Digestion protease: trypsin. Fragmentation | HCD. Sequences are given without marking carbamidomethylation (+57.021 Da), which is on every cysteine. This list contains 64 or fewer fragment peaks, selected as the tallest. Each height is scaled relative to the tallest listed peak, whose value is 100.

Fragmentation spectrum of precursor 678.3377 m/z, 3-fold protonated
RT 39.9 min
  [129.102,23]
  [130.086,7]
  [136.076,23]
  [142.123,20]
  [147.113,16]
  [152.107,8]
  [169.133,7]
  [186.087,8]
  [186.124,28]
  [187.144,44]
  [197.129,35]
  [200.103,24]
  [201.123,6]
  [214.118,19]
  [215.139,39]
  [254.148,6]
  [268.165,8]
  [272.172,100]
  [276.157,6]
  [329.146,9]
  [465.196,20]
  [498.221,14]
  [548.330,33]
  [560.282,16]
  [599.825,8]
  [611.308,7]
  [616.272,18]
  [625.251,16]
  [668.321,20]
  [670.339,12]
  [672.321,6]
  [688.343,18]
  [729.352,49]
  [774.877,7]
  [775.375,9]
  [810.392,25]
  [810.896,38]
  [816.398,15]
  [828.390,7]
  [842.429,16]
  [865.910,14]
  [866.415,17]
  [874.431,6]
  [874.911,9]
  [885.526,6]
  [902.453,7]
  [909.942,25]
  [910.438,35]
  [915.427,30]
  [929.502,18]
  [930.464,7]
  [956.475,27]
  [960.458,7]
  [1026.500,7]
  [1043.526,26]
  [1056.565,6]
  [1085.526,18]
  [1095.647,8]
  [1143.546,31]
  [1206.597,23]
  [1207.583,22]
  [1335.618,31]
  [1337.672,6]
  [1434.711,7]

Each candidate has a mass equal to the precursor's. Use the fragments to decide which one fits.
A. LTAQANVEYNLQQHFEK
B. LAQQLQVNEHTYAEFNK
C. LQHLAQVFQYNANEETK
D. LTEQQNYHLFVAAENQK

A: LTAQANVEYNLQQHFEK. Matched b and y ion counts: 17 for A, 2 for B, 2 for C and 4 for D.

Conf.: confident, 99%
Peak assignments: 147.113: y1, 276.157: y2, 560.282: y4, 688.343: y5, 816.398: y6, 929.502: y7, 1043.526: y8, 1206.597: y9, 1335.618: y10, 668.321: y10++, 1434.711: y11, 774.877: y12++, 810.392: y13++, 874.431: y14++, 909.942: y15++, 960.458: y16++, 215.139: b2, 129.102: y1-H2O, 130.086: y1-NH3, 670.339: y5-H2O, 1026.500: y8-NH3, 865.910: y14-NH3++, 197.129: b2-H2O, 268.165: b3-H2O, 187.144: a2, 136.076: imm Y, 775.375: y12++ M+1, 810.896: y13++ M+1, 866.415: y14-NH3++ M+1, 910.438: y15++ M+1